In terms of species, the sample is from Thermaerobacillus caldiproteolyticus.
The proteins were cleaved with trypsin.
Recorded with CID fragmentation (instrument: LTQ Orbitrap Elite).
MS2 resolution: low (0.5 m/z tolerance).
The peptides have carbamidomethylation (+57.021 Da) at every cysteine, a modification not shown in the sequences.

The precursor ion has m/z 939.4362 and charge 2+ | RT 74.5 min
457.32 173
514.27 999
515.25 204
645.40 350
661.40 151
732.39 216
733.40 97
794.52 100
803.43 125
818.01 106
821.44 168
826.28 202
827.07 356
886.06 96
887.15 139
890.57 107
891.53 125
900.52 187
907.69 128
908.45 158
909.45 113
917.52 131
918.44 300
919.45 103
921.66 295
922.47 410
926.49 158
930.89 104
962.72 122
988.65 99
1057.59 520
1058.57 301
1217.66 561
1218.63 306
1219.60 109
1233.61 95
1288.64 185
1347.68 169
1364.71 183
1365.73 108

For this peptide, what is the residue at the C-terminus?
Arginine, written R.

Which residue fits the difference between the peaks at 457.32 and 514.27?
The spacing of 56.95 matches glycine (G), whose residue mass is 57.02.

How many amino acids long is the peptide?
17 residues in total.

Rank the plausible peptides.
{"ILFDTACNPNSMGPQGR": "confident"}

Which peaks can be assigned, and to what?
y4 (457.32), y5 (514.27), y5+i (515.25), y6 (645.40), b6 (661.40), y7 (732.39), y7+i (733.40), b7-H2O (803.43), b7 (821.44), b8-H2O (917.52), b8-NH3 (918.44), b8-NH3+i (919.45), y9-NH3 (926.49), y10 (1057.59), y10+i (1058.57), y11 (1217.66), y11+i (1218.63), b11 (1233.61), y12 (1288.64), b12-NH3 (1347.68), b12 (1364.71), b12+i (1365.73)

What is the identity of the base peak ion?
m/z 514.27 is identified as y5, representing the last 5 residues (GPQGR), charge 1+.